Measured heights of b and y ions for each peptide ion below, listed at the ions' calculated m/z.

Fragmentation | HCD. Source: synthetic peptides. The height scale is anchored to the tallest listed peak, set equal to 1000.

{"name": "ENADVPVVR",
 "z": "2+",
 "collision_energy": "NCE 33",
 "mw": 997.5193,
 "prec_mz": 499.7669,
 "MZ": [175.119, 235.658, 244.093, 274.187, 285.192, 315.130, 373.256, 430.157, 470.309, 529.225, 569.377, 684.404, 755.441, 869.484],
 "intensity": [87, 45, 66, 28, 4, 11, 40, 18, 1000, 4, 300, 234, 190, 17],
 "annotation": ["y1", "y4++", "b2", "y2", "y5++", "b3", "y3", "b4", "y4", "b5", "y5", "y6", "y7", "y8"]}

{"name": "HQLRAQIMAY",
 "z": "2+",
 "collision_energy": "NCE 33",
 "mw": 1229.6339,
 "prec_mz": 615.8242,
 "MZ": [182.081, 253.118, 266.125, 367.706, 424.248, 489.769, 525.287, 535.310, 734.406, 847.490, 852.440, 965.524, 978.530, 1049.567, 1093.582],
 "intensity": [622, 254, 196, 948, 1000, 584, 406, 46, 400, 494, 53, 366, 341, 178, 423],
 "annotation": ["y1", "y2", "b2", "b6++", "b7++", "b8++", "b9++", "b4", "b6", "b7", "y7", "y8", "b8", "b9", "y9"]}

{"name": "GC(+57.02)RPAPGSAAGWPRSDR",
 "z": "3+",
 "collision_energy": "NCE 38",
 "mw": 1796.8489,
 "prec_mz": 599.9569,
 "MZ": [175.119, 218.059, 271.629, 315.670, 348.666, 374.160, 377.178, 392.182, 427.701, 437.220, 463.219, 542.250, 551.773, 580.284, 628.810, 639.303, 664.329, 696.325, 711.346, 712.855, 783.357, 812.376, 854.394, 925.431, 982.452],
 "intensity": [1000, 191, 39, 73, 43, 396, 67, 96, 61, 37, 42, 179, 60, 151, 683, 39, 188, 136, 45, 675, 143, 251, 148, 74, 302],
 "annotation": ["y1", "b2", "b5++", "y5++", "b7++", "b3", "y3", "b8++", "b9++", "y7++", "b10++", "b5", "y10++", "y11++", "y12++", "b6", "y13++", "b7", "b14++", "y14++", "b8", "b16++", "b9", "b10", "b11"]}

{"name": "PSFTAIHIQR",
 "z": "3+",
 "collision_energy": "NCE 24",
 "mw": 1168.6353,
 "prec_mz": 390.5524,
 "MZ": [175.119, 185.092, 277.164, 303.178, 332.160, 333.706, 369.224, 377.698, 416.262, 419.748, 433.208, 493.283, 504.245, 536.799, 553.320, 617.329, 666.405, 737.442, 754.388, 838.489],
 "intensity": [189, 180, 316, 182, 22, 108, 179, 87, 417, 490, 13, 524, 108, 1000, 678, 57, 230, 305, 14, 245],
 "annotation": ["y1", "b2", "y4++", "y2", "b3", "y5++", "y6++", "b7++", "y3", "y7++", "b4", "y8++", "b5", "y9++", "y4", "b6", "y5", "y6", "b7", "y7"]}

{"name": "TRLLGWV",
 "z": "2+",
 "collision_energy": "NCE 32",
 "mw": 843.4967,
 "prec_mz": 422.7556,
 "MZ": [118.086, 258.156, 271.176, 304.166, 364.216, 371.240, 484.324, 541.346, 727.425],
 "intensity": [603, 163, 4, 36, 20, 108, 254, 1000, 458],
 "annotation": ["y1", "b2", "b5++", "y2", "b6++", "b3", "b4", "b5", "b6"]}